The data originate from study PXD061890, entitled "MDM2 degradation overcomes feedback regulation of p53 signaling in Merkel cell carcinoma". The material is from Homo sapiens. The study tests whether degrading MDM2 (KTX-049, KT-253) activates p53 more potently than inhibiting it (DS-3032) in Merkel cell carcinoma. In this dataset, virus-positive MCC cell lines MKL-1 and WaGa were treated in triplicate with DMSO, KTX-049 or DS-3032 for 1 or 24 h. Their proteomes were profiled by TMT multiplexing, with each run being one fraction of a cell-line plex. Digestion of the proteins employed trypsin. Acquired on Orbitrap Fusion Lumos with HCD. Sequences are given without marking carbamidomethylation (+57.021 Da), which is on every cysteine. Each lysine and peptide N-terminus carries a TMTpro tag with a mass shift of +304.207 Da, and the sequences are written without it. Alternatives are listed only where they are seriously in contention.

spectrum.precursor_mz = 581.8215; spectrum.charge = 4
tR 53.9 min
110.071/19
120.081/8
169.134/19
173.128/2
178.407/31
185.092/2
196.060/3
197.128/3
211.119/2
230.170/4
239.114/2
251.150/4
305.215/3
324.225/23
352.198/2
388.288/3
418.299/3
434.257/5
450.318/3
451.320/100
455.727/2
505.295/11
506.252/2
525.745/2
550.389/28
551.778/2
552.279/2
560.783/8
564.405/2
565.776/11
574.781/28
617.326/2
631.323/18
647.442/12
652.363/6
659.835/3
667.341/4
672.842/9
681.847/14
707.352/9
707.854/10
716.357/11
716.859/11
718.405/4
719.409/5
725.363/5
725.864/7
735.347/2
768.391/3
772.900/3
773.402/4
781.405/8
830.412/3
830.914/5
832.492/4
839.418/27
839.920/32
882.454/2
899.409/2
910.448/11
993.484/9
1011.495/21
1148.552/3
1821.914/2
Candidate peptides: {"EAFEETHLTSLDPVK": "99%"}
Explained intensity: 80% | Cleavages seen: 13 of 14 | From protein: Pyridoxine-5'-phosphate oxidase (PNPO, Q9NVS9) | Protein's organism: Homo sapiens | Observed mass: 2323.257 Da | Residues whose order the peaks leave open: L11-D12
Peak identities:
- 110.071: immonium H
- 120.081: immonium F
- 169.134: internal PV-CO
- 197.128: internal PV
- 211.119: internal TH-CO
- 239.114: internal TH
- 251.150: internal HL
- 305.215: cleaved tag
- 324.225: y3²⁺
- 352.198: internal THL
- 434.257: b1
- 451.320: y1
- 505.295: b2
- 550.389: y2
- 565.776: b7-H2O²⁺
- 574.781: b7²⁺
- 631.323: b8²⁺
- 647.442: y3
- 652.363: b3
- 672.842: b9-H2O²⁺
- 681.847: b9²⁺
- 716.357: b10-H2O²⁺
- 716.859: b10-H2O²⁺ M+1
- 725.363: b10²⁺
- 725.864: b10²⁺ M+1
- 772.900: b11-H2O²⁺
- 773.402: b11-H2O²⁺ M+1
- 781.405: b4
- 830.412: b12-H2O²⁺
- 830.914: b12-H2O²⁺ M+1
- 839.418: b12²⁺
- 839.920: b12²⁺ M+1
- 882.454: a5
- 910.448: b5
- 993.484: b6-H2O
- 1011.495: b6
- 1148.552: b7